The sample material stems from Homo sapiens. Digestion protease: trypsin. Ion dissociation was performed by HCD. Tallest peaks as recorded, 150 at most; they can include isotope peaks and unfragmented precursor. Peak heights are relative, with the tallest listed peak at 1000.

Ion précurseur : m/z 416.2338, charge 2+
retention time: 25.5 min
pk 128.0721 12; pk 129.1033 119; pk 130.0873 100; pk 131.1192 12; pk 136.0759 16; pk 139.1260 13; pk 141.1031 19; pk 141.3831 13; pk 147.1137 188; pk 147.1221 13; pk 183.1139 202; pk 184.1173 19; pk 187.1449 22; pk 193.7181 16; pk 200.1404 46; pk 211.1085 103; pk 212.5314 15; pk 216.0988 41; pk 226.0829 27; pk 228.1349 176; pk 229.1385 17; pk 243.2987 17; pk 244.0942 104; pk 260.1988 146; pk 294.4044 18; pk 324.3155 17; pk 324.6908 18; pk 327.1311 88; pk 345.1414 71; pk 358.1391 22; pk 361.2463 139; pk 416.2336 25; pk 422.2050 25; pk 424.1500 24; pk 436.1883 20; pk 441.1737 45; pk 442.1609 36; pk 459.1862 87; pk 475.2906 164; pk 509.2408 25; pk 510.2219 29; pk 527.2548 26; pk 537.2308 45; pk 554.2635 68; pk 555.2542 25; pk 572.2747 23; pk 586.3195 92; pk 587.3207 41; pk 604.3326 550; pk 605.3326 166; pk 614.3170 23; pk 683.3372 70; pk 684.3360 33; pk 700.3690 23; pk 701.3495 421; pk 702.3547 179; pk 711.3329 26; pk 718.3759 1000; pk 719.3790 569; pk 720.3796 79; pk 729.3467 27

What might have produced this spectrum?
LNENTLK
Conf.: 99%

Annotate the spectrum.
129.1033 → y1-H2O
130.0873 → y1-NH3
147.1137 → y1
200.1404 → a2
211.1085 → b2-NH3
216.0988 → int. NT
226.0829 → int. NE-H2O
228.1349 → b2
229.1385 → b2 M+1
244.0942 → int. NE
260.1988 → y2
327.1311 → int. ENT-H2O
345.1414 → int. ENT
358.1391 → int. NEN
361.2463 → y3
416.2336 → precursor^2
459.1862 → int. NENT
475.2906 → y4
554.2635 → b5-H2O
572.2747 → b5
586.3195 → y5-H2O
587.3207 → y5-H2O M+1
604.3326 → y5
605.3326 → y5 M+1
700.3690 → y6-H2O
701.3495 → y6-NH3
702.3547 → y6-NH3 M+1
718.3759 → y6
719.3790 → y6 M+1
720.3796 → y6 M+2

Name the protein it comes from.
E3 ubiquitin-protein ligase TRIM4 (TRIM4, Q9C037), residues 232 to 238.

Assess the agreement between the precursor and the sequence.
The error is +3.9 ppm, given a calculated m/z of 416.2322.

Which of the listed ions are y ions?
y1, y2, y3, y4, y5 and y6.

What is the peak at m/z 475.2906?
m/z 475.2906 corresponds to y4, i.e. the last 4 residues (NTLK), charge 1+.